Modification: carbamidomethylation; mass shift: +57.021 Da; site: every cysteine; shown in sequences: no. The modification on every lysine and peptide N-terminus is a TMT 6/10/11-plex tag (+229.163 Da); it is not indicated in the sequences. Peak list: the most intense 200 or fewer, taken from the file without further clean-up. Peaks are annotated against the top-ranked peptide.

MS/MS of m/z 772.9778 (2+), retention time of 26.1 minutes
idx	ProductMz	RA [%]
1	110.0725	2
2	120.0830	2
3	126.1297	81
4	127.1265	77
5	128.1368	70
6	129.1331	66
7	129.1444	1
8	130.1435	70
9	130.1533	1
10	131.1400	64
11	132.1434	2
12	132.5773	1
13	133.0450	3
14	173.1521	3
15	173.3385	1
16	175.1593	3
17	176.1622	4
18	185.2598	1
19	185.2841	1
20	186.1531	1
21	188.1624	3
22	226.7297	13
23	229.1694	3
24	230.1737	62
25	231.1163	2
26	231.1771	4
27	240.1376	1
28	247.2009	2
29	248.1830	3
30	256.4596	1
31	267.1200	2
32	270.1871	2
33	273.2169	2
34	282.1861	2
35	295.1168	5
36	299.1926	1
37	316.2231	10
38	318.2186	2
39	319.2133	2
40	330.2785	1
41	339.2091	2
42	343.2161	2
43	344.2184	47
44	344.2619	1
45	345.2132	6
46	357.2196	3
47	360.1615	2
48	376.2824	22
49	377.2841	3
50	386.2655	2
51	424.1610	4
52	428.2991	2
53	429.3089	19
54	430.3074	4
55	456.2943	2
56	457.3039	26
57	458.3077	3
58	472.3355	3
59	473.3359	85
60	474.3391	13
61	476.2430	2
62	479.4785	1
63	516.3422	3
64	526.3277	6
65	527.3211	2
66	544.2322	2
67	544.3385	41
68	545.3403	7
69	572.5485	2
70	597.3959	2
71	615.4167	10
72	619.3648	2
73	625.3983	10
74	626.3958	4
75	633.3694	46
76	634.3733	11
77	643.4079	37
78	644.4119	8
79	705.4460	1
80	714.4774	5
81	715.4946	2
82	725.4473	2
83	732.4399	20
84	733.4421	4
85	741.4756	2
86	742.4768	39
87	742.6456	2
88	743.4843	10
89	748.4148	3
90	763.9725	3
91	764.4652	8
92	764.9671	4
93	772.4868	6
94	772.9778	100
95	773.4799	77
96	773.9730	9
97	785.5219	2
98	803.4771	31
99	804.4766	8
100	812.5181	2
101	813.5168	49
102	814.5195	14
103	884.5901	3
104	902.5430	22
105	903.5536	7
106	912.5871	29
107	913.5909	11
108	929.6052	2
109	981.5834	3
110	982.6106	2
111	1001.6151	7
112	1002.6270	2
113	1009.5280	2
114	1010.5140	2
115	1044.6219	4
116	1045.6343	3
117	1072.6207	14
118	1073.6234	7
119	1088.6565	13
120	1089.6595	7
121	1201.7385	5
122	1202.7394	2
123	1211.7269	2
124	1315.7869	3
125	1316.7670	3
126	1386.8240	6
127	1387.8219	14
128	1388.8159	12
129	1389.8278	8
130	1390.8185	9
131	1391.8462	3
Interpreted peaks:
y1	376.28
y2	473.34
y3	633.37
y4	732.44
y5	803.48
y6	902.54
y7	1001.62
y8	1088.66
y9	1201.74
b1	344.22
b2	457.30
b3	544.34
b4	643.41
b5	742.48
b6	813.52
b7	912.59
b8	1072.62
b3-H2O	526.33
b4-H2O	625.40
b5-NH3	725.45
a1	316.22
a2	429.31
a3	516.34
a4	615.42
a5	714.48
a6	785.52
a7	884.59
a8	1044.62
precursor-H2O^2	763.97
precursor-NH3^2	764.47
precursor^2	772.98
int. VVA	270.19
int. SVVA	357.22
imm(C(cam))	133.05
cleaved tag	230.17
reporter	126.13
reporter	127.13
reporter	128.14
reporter	129.13
reporter	129.14
reporter	130.14
reporter	131.14
reporter M+1	132.14
cleaved tag M+1	231.18
y1 M+1	377.28
a2 M+1	430.31
b2 M+1	458.31
y2 M+1	474.34
b3 M+1	545.34
b4-H2O M+1	626.40
y3 M+1	634.37
b4 M+1	644.41
y4 M+1	733.44
b5 M+1	743.48
precursor-NH3^2 M+1	764.97
precursor^2 M+1	773.48
precursor^2 M+2	773.97
y5 M+1	804.48
b6 M+1	814.52
y6 M+1	903.55
b7 M+1	913.59
y7 M+1	1002.63
a8 M+1	1045.63
b8 M+1	1073.62
y8 M+1	1089.66
y9 M+1	1202.74
Sequence: NISVVAVCPK
Estimated confidence: almost certain, 99%
Mods: only the fixed ones | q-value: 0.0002 | From protein: Ketol-acid reductoisomerase, chloroplastic (At3g58610, Q05758) | Residues: 237-246 | Taxon: Arabidopsis thaliana

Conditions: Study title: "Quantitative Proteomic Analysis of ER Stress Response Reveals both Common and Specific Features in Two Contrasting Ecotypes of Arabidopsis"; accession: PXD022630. Source species: Arabidopsis thaliana. Experimental condition: material: whole seedlings. Protease: trypsin. Peptides were fragmented with HCD and the spectra were recorded on Q Exactive.